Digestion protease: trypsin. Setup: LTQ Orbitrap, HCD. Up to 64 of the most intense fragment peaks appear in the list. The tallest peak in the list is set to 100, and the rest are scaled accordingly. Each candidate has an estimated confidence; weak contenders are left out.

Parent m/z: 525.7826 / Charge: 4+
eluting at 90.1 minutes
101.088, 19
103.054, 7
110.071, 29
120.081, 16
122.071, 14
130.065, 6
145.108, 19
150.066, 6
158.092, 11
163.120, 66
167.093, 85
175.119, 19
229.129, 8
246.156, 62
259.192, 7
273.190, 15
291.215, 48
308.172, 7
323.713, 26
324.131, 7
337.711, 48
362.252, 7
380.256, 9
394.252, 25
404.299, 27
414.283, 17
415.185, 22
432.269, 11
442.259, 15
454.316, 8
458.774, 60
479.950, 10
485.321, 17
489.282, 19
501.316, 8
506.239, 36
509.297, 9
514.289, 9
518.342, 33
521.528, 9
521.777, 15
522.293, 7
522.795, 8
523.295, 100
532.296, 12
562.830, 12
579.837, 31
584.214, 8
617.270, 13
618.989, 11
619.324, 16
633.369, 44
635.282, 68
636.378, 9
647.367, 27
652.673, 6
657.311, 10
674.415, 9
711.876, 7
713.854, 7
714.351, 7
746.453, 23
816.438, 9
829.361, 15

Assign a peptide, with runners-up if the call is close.
[iTRAQ4plex]-K[iTRAQ4plex]QELEEILH[Carbamidomethyl]EMEAR [90%]

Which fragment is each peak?
- y1, 175.12
- y2, 246.16
- y4, 506.24
- y5, 635.28
- y6, 829.36
- y6++, 415.19
- y10++, 657.31
- y11++, 713.85
- b2++, 273.19
- b3, 674.42
- b3++, 337.71
- b4++, 394.25
- b5++, 458.77
- b6++, 523.30
- b7++, 579.84
- b8++, 636.38
- b9+++, 489.28
- b10+++, 532.30
- b12+++, 618.99
- y1-NH3, 158.09
- y2-NH3, 229.13
- y5-H2O, 617.27
- b6-H2O++, 514.29
- parent-NH3++++, 521.53
- int LH[Carbamidomethyl], 308.17
- int H[Carbamidomethyl]E, 324.13
- int H[Carbamidomethyl]EME, 584.21
- imm. H, 110.07
- tag ion, 145.11
- parent-NH3++++ isotope, 521.78
- b12+++ isotope, 619.32
- y11++ isotope, 714.35

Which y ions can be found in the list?
y1, y2, y4, y5, y6, y10 and y11.